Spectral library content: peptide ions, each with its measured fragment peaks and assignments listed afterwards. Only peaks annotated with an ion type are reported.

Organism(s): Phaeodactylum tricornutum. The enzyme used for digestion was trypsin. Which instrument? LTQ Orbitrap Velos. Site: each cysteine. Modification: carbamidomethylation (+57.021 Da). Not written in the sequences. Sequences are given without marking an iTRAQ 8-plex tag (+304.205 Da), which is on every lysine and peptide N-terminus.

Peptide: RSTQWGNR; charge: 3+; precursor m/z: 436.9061
101.071 (0.197) [immonium Q];
112.087 (0.311) [immonium R-NH3];
175.119 (0.846) [y1];
231.159 (0.336) [b1++];
346.184 (0.795) [y3];
389.229 (0.667) [b4++];
430.903 (0.588) [prec-H2O+++];
431.233 (1.000) [prec-NH3+++];
482.267 (0.250) [b5++];
510.778 (0.622) [b6++];
531.319 (0.224) [b2-NH3];
532.262 (0.927) [y4];
567.800 (0.520) [b7++];
643.296 (0.429) [y5-NH3];
660.322 (0.334) [y5];
777.452 (0.200) [b4];
848.399 (0.293) [y7]
Posterior probability: 0.99

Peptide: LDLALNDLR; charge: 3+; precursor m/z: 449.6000
157.133 (0.075) [int. LA-CO];
175.119 (0.043) [y1];
185.128 (0.051) [int. LA];
201.123 (0.050) [int. DL-CO];
228.133 (0.013) [int. LN];
229.119 (0.060) [int. DL];
259.139 (0.014) [y4++];
271.177 (0.011) [y2-NH3];
288.203 (0.327) [y2];
300.155 (0.030) [int. DLA];
305.210 (0.082) [tag ion];
307.170 (0.024) [y5-NH3++];
315.682 (0.108) [y5++];
351.200 (0.034) [y6++];
390.302 (0.013) [a1];
403.230 (0.106) [y3];
418.293 (0.156) [b1];
443.596 (0.012) [prec-H2O+++];
500.249 (0.043) [y4-NH3];
517.273 (0.653) [y4];
533.321 (1.000) [b2];
613.332 (0.031) [y5-NH3];
618.410 (0.023) [a3];
630.356 (0.716) [y5];
646.404 (0.562) [b3];
684.366 (0.038) [y6-NH3];
689.447 (0.019) [a4];
699.431 (0.028) [b4-H2O];
701.394 (0.541) [y6];
717.441 (0.505) [b4];
814.477 (0.073) [y7];
830.525 (0.020) [b5];
929.504 (0.065) [y8]
Posterior probability: 0.99

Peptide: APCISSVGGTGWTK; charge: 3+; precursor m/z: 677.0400
159.092 (0.180) [immonium W];
305.210 (0.095) [tag ion];
369.724 (0.103) [y3++];
376.248 (0.593) [b1];
451.317 (0.650) [y1];
468.267 (0.116) [y6-H2O++];
496.780 (0.117) [y7-H2O++];
505.779 (0.089) [y7++];
552.364 (0.895) [y2];
633.331 (0.180) [b3];
671.035 (0.446) [prec-H2O+++];
671.367 (1.000) [prec-NH3+++];
738.442 (0.345) [y3];
746.415 (0.209) [b4];
795.466 (0.546) [y4];
833.443 (0.140) [b5];
902.469 (0.310) [b6-H2O];
920.478 (0.231) [b6];
953.533 (0.181) [y6];
992.548 (0.194) [y7-H2O];
1010.557 (0.685) [y7];
1019.549 (0.299) [b7];
1076.556 (0.119) [b8];
1077.569 (0.127) [b8 13C];
1133.595 (0.088) [b9];
1134.593 (0.089) [b9 13C];
1291.653 (0.168) [b11]
Posterior probability: 0.99

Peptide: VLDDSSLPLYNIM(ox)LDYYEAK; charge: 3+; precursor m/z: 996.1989
136.076 (0.269) [immonium Y];
183.149 (0.151) [int. LP-CO];
211.144 (0.127) [int. LP];
228.132 (0.039) [int. NI];
233.131 (0.047) [int. IM(ox)-CO];
261.126 (0.087) [int. IM(ox)];
278.112 (0.074) [int. YN];
305.211 (0.115) [tag ion];
374.207 (0.080) [int. PLY];
376.152 (0.102) [int. M(ox)LD];
404.278 (0.190) [b1];
451.314 (0.320) [y1];
488.250 (0.207) [int. PLYN];
489.237 (0.087) [int. IM(ox)LD];
517.355 (0.066) [b2];
522.352 (0.309) [y2];
601.329 (0.075) [int. PLYNI];
632.388 (0.109) [b3];
651.395 (0.273) [y3];
747.416 (0.106) [b4];
814.457 (0.322) [y4];
834.437 (0.080) [b5];
903.461 (0.143) [b6-H2O];
921.479 (0.303) [b6];
977.520 (0.231) [y5];
1006.567 (0.092) [a7];
1016.551 (0.292) [b7-H2O];
1034.564 (1.000) [b7];
1092.540 (0.222) [y6];
1205.627 (0.218) [y7];
1244.703 (0.260) [b9];
1288.669 (0.127) [y8-CH4SO];
1352.678 (0.126) [y8];
1407.765 (0.089) [b10];
1521.786 (0.143) [b11]
Posterior probability: 0.90